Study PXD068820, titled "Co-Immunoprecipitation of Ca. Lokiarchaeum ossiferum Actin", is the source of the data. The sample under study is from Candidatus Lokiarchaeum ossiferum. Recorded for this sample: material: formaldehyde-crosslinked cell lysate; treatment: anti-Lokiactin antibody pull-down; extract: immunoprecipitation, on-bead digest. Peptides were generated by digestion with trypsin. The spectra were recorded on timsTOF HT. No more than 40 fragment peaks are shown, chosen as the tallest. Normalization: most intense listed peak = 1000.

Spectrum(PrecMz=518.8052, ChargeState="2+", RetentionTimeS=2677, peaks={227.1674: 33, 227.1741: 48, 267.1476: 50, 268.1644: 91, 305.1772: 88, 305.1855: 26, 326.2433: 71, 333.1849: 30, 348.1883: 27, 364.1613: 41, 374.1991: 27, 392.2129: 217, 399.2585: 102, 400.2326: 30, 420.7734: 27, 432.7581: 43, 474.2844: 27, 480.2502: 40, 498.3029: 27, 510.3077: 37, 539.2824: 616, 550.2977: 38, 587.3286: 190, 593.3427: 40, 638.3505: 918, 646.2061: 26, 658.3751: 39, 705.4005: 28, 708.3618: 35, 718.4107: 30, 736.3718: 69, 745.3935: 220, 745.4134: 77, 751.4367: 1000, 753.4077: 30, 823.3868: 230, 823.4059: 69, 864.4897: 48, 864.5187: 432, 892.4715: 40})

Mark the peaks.
227.1741 (int IL), 268.1644 (b3-H2O), 305.1855 (y3), 326.2433 (int ILV), 374.1991 (y4-H2O), 392.2129 (y4), 399.2585 (b4), 432.7581 (y8++), 474.2844 (y9-H2O++), 539.2824 (y5), 638.3505 (y6), 751.4367 (y7), 864.5187 (y8)

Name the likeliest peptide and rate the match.
ATILVFSTGK 99%